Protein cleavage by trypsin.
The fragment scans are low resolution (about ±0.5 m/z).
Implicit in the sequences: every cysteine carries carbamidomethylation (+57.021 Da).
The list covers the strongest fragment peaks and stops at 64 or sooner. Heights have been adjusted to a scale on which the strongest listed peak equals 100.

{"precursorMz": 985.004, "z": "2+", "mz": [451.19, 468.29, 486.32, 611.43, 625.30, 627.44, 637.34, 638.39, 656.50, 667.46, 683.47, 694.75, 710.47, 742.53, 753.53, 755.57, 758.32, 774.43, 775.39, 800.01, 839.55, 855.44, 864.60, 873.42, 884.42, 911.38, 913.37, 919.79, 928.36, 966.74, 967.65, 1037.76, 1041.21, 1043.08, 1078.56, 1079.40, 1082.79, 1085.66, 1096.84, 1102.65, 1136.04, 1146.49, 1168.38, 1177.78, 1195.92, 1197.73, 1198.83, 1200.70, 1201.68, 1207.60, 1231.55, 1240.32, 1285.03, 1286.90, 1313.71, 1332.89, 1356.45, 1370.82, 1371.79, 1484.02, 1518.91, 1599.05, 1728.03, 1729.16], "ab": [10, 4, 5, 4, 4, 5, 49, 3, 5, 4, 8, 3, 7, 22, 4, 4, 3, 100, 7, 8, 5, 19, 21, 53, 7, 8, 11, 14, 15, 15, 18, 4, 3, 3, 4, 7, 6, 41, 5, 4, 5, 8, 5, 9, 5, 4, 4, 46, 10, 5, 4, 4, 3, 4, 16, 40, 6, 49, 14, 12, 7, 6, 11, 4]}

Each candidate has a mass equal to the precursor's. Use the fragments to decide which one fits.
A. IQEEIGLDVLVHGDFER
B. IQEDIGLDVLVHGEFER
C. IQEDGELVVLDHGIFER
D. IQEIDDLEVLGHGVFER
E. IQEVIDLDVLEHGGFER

Pick B, IQEDIGLDVLVHGEFER.

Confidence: 99%
What each peak is:
- y3+, 451.19
- y5+, 637.34
- y6+, 774.43
- y7+, 873.42
- y9+, 1085.66
- y10+, 1200.70
- y11+, 1313.71
- y12+, 1370.82
- y13+, 1484.02
- y13++, 742.53
- y14+, 1599.05
- y14++, 800.01
- y15+, 1728.03
- y15++, 864.60
- y16++, 928.36
- b4+, 486.32
- b6+, 656.50
- b8+, 884.42
- b10+, 1096.84
- b11+, 1195.92
- b12+, 1332.89
- b14+, 1518.91
- y16-H2O++, 919.79
- b4-H2O+, 468.29
- b9-NH3+, 966.74
- b10-H2O+, 1078.56
- b11-H2O+, 1177.78
- y7-H2O+ or y15-H2O++, 855.44
- y6+ iso1, 775.39
- y10+ iso1, 1201.68
- y15+ iso1, 1729.16